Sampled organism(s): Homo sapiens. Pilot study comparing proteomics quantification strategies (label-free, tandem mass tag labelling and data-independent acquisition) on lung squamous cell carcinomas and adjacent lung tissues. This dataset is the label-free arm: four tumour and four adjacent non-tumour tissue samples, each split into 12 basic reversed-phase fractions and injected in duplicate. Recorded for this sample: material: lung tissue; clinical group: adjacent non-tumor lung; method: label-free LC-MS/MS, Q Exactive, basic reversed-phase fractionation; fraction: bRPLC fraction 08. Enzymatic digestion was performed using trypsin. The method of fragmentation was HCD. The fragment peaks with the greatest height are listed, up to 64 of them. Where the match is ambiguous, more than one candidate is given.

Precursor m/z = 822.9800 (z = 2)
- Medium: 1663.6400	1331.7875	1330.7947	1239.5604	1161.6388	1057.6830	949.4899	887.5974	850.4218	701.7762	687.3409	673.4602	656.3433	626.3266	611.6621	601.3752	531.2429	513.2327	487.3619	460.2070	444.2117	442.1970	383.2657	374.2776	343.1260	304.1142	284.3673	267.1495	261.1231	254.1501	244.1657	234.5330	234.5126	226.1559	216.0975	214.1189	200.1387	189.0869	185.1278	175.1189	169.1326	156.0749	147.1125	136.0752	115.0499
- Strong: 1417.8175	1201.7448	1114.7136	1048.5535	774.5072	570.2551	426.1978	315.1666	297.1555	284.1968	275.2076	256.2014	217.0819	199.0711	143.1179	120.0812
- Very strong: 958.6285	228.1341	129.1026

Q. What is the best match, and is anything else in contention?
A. (+43.01)-AISESGVALTSVLVKK
Confidence: very high, 99%

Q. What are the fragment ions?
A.
m/z 115.0499: b1
m/z 129.1026: y1-H2O
m/z 147.1125: y1
m/z 185.1278: int. AL
m/z 189.0869: int. TS
m/z 199.0711: int. SE-H2O
m/z 200.1387: a2
m/z 217.0819: int. SE
m/z 228.1341: b2
m/z 275.2076: y2
m/z 284.1968: int. VAL
m/z 297.1555: b3-H2O
m/z 304.1142: int. SES
m/z 315.1666: b3
m/z 374.2776: y3
m/z 426.1978: b4-H2O
m/z 444.2117: b4
m/z 487.3619: y4
m/z 513.2327: b5-H2O
m/z 531.2429: b5
m/z 570.2551: b6-H2O
m/z 601.3752: y12++
m/z 673.4602: y6
m/z 687.3409: b7
m/z 774.5072: y7
m/z 887.5974: y8
m/z 958.6285: y9
m/z 1057.6830: y10
m/z 1114.7136: y11
m/z 1201.7448: y12
m/z 1330.7947: y13
m/z 1331.7875: y13 13C
m/z 1417.8175: y14

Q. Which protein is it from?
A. Liver carboxylesterase 1 (CES1, P23141), residues 243 to 258; the same sequence is also encoded elsewhere (other genes: 1).